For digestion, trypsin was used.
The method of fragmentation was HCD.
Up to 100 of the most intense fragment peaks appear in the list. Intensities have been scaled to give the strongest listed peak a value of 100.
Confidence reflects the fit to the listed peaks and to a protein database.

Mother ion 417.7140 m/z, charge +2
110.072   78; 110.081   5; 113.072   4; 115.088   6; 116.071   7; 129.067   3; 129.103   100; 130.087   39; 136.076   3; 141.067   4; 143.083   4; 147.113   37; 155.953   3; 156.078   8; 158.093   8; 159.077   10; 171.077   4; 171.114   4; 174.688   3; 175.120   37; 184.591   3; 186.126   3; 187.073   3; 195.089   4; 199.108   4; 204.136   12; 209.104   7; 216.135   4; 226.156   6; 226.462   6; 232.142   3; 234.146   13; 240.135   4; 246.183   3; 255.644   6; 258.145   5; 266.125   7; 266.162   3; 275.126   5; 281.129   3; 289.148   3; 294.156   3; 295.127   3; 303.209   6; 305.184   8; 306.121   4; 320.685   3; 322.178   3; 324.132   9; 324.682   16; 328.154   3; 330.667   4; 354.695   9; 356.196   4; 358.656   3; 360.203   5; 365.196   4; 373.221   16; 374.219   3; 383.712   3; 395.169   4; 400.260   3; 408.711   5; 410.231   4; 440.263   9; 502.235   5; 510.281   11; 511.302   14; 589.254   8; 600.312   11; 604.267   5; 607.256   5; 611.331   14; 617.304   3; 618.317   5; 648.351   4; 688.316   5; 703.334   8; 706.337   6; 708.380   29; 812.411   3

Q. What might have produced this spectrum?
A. DAHAHGVK (99%)

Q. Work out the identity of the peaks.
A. y1 (147.113); y2 (246.183); y4 (440.263); y5 (511.302); y6 (648.351); y6²⁺ (324.682); y7²⁺ (360.203); b2 (187.073); b3 (324.132); b4 (395.169); b6 (589.254); b6²⁺ (295.127); b7 (688.316); y1-H2O (129.103); y1-NH3 (130.087); b3-H2O (306.121); a2 (159.077); precursor-H2O²⁺ (408.711); internal AHG (266.125); internal HGV (294.156); internal AHGV (365.196); imm(H) (110.072)

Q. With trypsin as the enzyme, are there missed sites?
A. No missed cleavages.